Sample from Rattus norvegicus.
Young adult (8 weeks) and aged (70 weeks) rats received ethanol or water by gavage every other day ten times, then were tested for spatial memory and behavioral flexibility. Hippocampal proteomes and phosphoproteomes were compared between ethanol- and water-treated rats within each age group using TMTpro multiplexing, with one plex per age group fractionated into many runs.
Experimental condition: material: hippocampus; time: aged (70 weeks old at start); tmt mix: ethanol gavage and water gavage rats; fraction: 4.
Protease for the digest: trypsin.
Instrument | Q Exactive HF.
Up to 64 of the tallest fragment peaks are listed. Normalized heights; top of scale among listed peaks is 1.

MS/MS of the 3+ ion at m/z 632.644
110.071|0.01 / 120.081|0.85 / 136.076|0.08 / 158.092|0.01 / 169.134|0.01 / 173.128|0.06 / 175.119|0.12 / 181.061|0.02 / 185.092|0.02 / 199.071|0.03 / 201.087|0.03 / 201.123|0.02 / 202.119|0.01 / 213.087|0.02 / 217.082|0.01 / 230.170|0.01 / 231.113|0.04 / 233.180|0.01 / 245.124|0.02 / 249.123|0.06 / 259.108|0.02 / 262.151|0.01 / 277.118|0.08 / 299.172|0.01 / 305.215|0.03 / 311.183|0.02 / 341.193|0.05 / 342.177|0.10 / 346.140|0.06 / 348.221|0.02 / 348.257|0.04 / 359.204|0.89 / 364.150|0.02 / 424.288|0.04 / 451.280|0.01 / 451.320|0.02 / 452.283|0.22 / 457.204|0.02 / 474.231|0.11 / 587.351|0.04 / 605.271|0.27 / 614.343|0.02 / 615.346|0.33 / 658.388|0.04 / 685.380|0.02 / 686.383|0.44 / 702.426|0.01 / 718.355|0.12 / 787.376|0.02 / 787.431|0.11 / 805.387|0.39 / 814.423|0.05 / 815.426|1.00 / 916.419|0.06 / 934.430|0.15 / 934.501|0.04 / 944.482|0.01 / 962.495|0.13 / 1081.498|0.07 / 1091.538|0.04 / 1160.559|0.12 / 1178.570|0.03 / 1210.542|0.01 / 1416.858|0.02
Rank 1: [TMTpro]-FYAEFESLMDPSR 0.99
Modifications: a TMTpro tag on the N-terminus
Formula: C80[13C]7H127N17[15N]2O26S
Share of listed intensity explained: 95%
Bonds covered: 12 of 12
Order taken from the database: none
Fragment assignments: [(175.119, "y1"), (262.151, "y2"), (359.204, "y3"), (474.231, "y4"), (605.271, "y5"), (718.355, "y6"), (805.387, "y7"), (934.430, "y8"), (1081.498, "y9"), (1210.542, "y10"), (452.283, "b1"), (615.346, "b2"), (686.383, "b3"), (815.426, "b4"), (962.495, "b5"), (1091.538, "b6"), (1178.570, "b7"), (158.092, "y1-NH3"), (245.124, "y2-NH3"), (341.193, "y3-H2O"), (342.177, "y3-NH3"), (457.204, "y4-NH3"), (787.376, "y7-H2O"), (916.419, "y8-H2O"), (944.482, "b5-H2O"), (1160.559, "b7-H2O"), (424.288, "a1"), (587.351, "a2"), (658.388, "a3"), (787.431, "a4"), (934.501, "a5"), (173.128, "int. SL-CO"), (185.092, "int. PS"), (199.071, "int. ES-H2O"), (201.087, "int. AE"), (201.123, "int. SL"), (213.087, "int. DP"), (217.082, "int. ES"), (249.123, "int. EF-CO"), (259.108, "int. EF-H2O"), (277.118, "int. EF"), (346.140, "int. YAE-H2O"), (364.150, "int. YAE"), (120.081, "F immonium"), (136.076, "Y immonium"), (305.215, "whole tag")]